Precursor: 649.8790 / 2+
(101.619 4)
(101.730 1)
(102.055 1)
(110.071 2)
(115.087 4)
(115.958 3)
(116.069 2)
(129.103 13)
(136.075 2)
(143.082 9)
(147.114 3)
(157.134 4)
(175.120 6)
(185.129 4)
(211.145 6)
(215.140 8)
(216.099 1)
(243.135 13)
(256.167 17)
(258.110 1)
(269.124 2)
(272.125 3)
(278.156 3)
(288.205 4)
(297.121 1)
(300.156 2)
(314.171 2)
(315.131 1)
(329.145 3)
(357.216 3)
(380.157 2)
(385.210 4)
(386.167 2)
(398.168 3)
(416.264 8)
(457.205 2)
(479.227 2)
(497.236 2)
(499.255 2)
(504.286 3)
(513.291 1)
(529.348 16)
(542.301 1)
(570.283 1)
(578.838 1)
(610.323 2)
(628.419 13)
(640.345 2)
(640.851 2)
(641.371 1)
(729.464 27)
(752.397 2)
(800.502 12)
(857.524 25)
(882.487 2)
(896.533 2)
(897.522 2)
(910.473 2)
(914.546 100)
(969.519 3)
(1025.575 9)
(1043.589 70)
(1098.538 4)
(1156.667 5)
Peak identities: 102.055 imm E, 115.087 a2, 143.082 b2, 157.134 int AI-28, 175.120 y1, 185.129 int AI, 215.140 int IE-28, 243.135 int IE, 256.167 b3, 288.205 y2, 300.156 int IEG, 314.171 int AIE, 315.131 int EGGA, 357.216 a4, 385.210 b4, 416.264 y3, 499.255 b6, 513.291 y10-18^2+, 529.348 y4, 578.838 y11^2+, 628.419 y5, 729.464 y6, 752.397 b9-18, 800.502 y7, 857.524 y8, 896.533 y9-18, 897.522 y9-17, 914.546 y9, 1025.575 y10-18, 1043.589 y10, 1156.667 y11
Candidate sequences:
#1 AAIEGGATVIQLR | 99%
Modified residues: none; Molecular formula: C56H99N17O18; Precursor mass error: +6.2 ppm; Bond coverage: 11 of 12; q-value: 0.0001; Precursor neutral mass: 1297.743 Da; Order taken from the database: none

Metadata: The sample material stems from Desulfofundulus sp. TPOSR. Experimental condition: strain: TPOSR (DSM 110707); genome: GCF_011393055.1; material: cells; treatment: lactate (20 mM) as electron donor; time: mid-exponential phase. Proteolysis was carried out with trypsin. Fragmentation was carried out by HCD, with Orbitrap Exploris 480 as the instrument.